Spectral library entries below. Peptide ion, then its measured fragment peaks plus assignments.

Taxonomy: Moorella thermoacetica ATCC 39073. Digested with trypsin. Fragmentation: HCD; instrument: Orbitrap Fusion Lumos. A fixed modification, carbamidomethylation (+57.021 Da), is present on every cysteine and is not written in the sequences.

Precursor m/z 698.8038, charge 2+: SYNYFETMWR
Mz 120.08 Int 14 = immonium F
Mz 129.10 Int 7
Mz 136.08 Int 27 = immonium Y
Mz 147.11 Int 7
Mz 159.09 Int 4 = immonium W
Mz 169.13 Int 6
Mz 171.11 Int 8
Mz 175.12 Int 20 = y(1)
Mz 178.09 Int 6
Mz 178.24 Int 13
Mz 186.09 Int 5
Mz 197.13 Int 8
Mz 199.18 Int 5
Mz 200.14 Int 5
Mz 201.09 Int 5
Mz 218.15 Int 5
Mz 223.11 Int 100 = a(2)
Mz 228.13 Int 6
Mz 233.09 Int 5 = b(2)-H2O
Mz 242.15 Int 5
Mz 250.12 Int 22 = internal YN-CO
Mz 251.10 Int 20 = b(2)
Mz 268.16 Int 8
Mz 272.12 Int 7
Mz 278.11 Int 13 = internal YN
Mz 311.17 Int 5
Mz 317.22 Int 7
Mz 339.17 Int 6
Mz 344.17 Int 7 = y(2)-NH3
Mz 361.20 Int 9 = y(2)
Mz 365.14 Int 15 = b(3)
Mz 382.21 Int 14
Mz 388.26 Int 5
Mz 410.20 Int 13
Mz 424.25 Int 4
Mz 427.23 Int 11
Mz 456.25 Int 6
Mz 492.24 Int 9 = y(3)
Mz 495.29 Int 10
Mz 523.29 Int 7
Mz 540.31 Int 4
Mz 571.32 Int 7
Mz 585.29 Int 5
Mz 588.37 Int 7
Mz 593.29 Int 31 = y(4)
Mz 613.37 Int 5
Mz 630.26 Int 5
Mz 670.39 Int 5
Mz 704.33 Int 7
Mz 722.33 Int 48 = y(5)
Mz 744.46 Int 31
Mz 785.41 Int 5
Mz 857.55 Int 36
Mz 869.40 Int 89 = y(6)
Mz 934.50 Int 7
Mz 970.64 Int 16
Mz 984.46 Int 6
Mz 1011.58 Int 8
Mz 1032.46 Int 54 = y(7)
Mz 1041.67 Int 5
Mz 1042.45 Int 7
Mz 1129.48 Int 17 = y(8)-NH3
Mz 1146.51 Int 60 = y(8)
Mz 1320.54 Int 5
ID confidence: secure

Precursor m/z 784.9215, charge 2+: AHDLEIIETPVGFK
Mz 110.07 Int 17 = immonium H
Mz 120.08 Int 7 = immonium F
Mz 129.10 Int 11 = y(1)-H2O
Mz 130.09 Int 7 = y(1)-NH3
Mz 136.08 Int 8
Mz 136.09 Int 7
Mz 147.11 Int 14 = y(1)
Mz 166.06 Int 11
Mz 169.13 Int 5 = internal PV-CO
Mz 175.12 Int 6
Mz 178.24 Int 25
Mz 181.11 Int 23 = a(2)
Mz 192.08 Int 28
Mz 197.13 Int 6 = internal PV
Mz 199.11 Int 4 = internal TP
Mz 201.12 Int 5
Mz 209.10 Int 100 = b(2)
Mz 227.10 Int 10
Mz 243.13 Int 7 = internal LE
Mz 253.09 Int 16 = internal HD
Mz 254.15 Int 9 = internal PVG
Mz 294.18 Int 8 = y(2)
Mz 306.12 Int 14 = b(3)-H2O
Mz 324.13 Int 80 = b(3)
Mz 330.15 Int 4
Mz 351.20 Int 30 = y(3)
Mz 356.22 Int 5 = internal LEI
Mz 358.16 Int 11 = internal DLE
Mz 366.18 Int 6 = internal HDL
Mz 373.22 Int 7
Mz 390.17 Int 4
Mz 394.17 Int 11
Mz 401.22 Int 6 = internal PVGF
Mz 409.22 Int 8 = a(4)
Mz 437.21 Int 20 = b(4)
Mz 471.25 Int 9 = internal DLEI
Mz 495.22 Int 7 = internal HDLE
Mz 529.31 Int 4
Mz 538.26 Int 9 = a(5)
Mz 547.32 Int 85 = y(5)
Mz 556.24 Int 5
Mz 557.24 Int 8
Mz 566.26 Int 44 = b(5)
Mz 584.28 Int 19
Mz 608.30 Int 4
Mz 648.37 Int 36 = y(6)
Mz 651.34 Int 6 = a(6)
Mz 679.34 Int 29 = b(6)
Mz 744.39 Int 5
Mz 749.41 Int 14 = y(13)^2
Mz 759.40 Int 6 = y(7)-H2O
Mz 767.41 Int 12
Mz 777.42 Int 26 = y(7)
Mz 792.43 Int 11 = b(7)
Mz 890.50 Int 41 = y(8)
Mz 921.46 Int 10 = b(8)
Mz 1003.58 Int 36 = y(9)
Mz 1004.53 Int 5
Mz 1022.52 Int 10 = b(9)
Mz 1114.60 Int 6
Mz 1132.63 Int 33 = y(10)
Mz 1245.71 Int 22 = y(11)
Mz 1342.70 Int 6
Mz 1360.74 Int 43 = y(12)
ID confidence: secure

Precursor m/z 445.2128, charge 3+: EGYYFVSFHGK
Mz 110.07 Int 2 = immonium H
Mz 120.08 Int 22 = immonium F
Mz 129.10 Int 2 = y(1)-H2O
Mz 136.08 Int 100 = immonium Y
Mz 141.07 Int 2
Mz 149.05 Int 6
Mz 159.09 Int 2
Mz 167.06 Int 4
Mz 169.06 Int 5 = b(2)-H2O
Mz 169.13 Int 2
Mz 175.12 Int 3
Mz 178.25 Int 3
Mz 193.10 Int 7
Mz 195.09 Int 3 = internal HG
Mz 197.13 Int 2
Mz 204.13 Int 5 = y(2)
Mz 207.11 Int 2
Mz 219.15 Int 17 = internal FV-CO
Mz 225.04 Int 3
Mz 247.14 Int 3 = internal FV
Mz 283.14 Int 15 = internal YF-CO
Mz 284.08 Int 2
Mz 285.13 Int 3 = internal FH
Mz 288.15 Int 3 = y(5)^2
Mz 299.14 Int 10 = internal YY-CO
Mz 300.14 Int 3
Mz 304.13 Int 4
Mz 311.14 Int 5 = internal YF
Mz 323.18 Int 2 = y(3)-H2O
Mz 324.99 Int 2
Mz 327.13 Int 2 = internal YY
Mz 332.12 Int 2 = b(3)-H2O
Mz 333.19 Int 2
Mz 337.69 Int 3 = y(6)^2
Mz 341.02 Int 8
Mz 341.19 Int 15 = y(3)
Mz 343.00 Int 2
Mz 350.14 Int 3 = b(3)
Mz 354.16 Int 4 = internal SFH-H2O
Mz 359.03 Int 58
Mz 372.17 Int 8 = internal SFH
Mz 410.16 Int 3
Mz 411.22 Int 3 = y(7)^2
Mz 415.83 Int 3
Mz 424.50 Int 5
Mz 429.09 Int 5
Mz 429.19 Int 2 = internal SFHG
Mz 430.50 Int 8
Mz 434.23 Int 2
Mz 436.65 Int 3
Mz 439.17 Int 5
Mz 443.24 Int 2
Mz 450.25 Int 2
Mz 453.23 Int 2
Mz 467.19 Int 4
Mz 471.24 Int 2 = y(4)-NH3
Mz 488.26 Int 6 = y(4)
Mz 495.19 Int 2 = b(4)-H2O
Mz 557.29 Int 2 = y(5)-H2O
Mz 563.33 Int 3
Mz 575.29 Int 38 = y(5)
Mz 656.35 Int 2 = y(6)-H2O
Mz 674.36 Int 20 = y(6)
Mz 821.43 Int 7 = y(7)
ID confidence: secure

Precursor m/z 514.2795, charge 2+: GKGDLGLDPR
Mz 110.07 Int 2
Mz 129.10 Int 20
Mz 130.09 Int 3
Mz 136.08 Int 7
Mz 140.08 Int 2
Mz 141.10 Int 3
Mz 143.08 Int 8
Mz 143.12 Int 5 = internal LG-CO
Mz 147.11 Int 5
Mz 158.09 Int 3 = y(1)-NH3
Mz 169.10 Int 4 = b(2)-NH3
Mz 171.11 Int 3 = internal LG
Mz 173.13 Int 2
Mz 175.12 Int 20 = y(1)
Mz 178.25 Int 3
Mz 183.08 Int 2
Mz 186.12 Int 7 = b(2)
Mz 187.14 Int 20
Mz 199.18 Int 2
Mz 200.10 Int 7
Mz 208.11 Int 2
Mz 214.12 Int 4
Mz 215.14 Int 3
Mz 227.10 Int 2
Mz 228.13 Int 2
Mz 231.15 Int 2
Mz 246.18 Int 4
Mz 254.16 Int 2 = y(2)-H2O
Mz 255.15 Int 25 = y(2)-NH3
Mz 265.12 Int 4
Mz 271.14 Int 3
Mz 272.17 Int 100 = y(2)
Mz 283.13 Int 7
Mz 285.16 Int 4
Mz 288.20 Int 15
Mz 316.13 Int 2
Mz 357.22 Int 2
Mz 358.17 Int 4 = b(4)
Mz 375.22 Int 2
Mz 385.17 Int 2
Mz 399.23 Int 5
Mz 442.23 Int 3
Mz 443.25 Int 3
Mz 471.26 Int 4 = b(5)
Mz 486.22 Int 3
Mz 496.28 Int 2
Mz 497.27 Int 5
Mz 510.27 Int 3 = b(6)-H2O
Mz 545.33 Int 6
Mz 557.31 Int 3 = y(5)
Mz 614.36 Int 10
Mz 616.37 Int 9
Mz 630.31 Int 8
Mz 670.39 Int 4 = y(6)
Mz 685.40 Int 3
Mz 687.40 Int 20
Mz 756.39 Int 14 = b(8)
Mz 798.44 Int 6
Mz 801.40 Int 3
Mz 813.46 Int 21
Mz 821.41 Int 2
Mz 842.44 Int 8 = y(8)
Mz 857.43 Int 2
Mz 886.50 Int 6
ID confidence: secure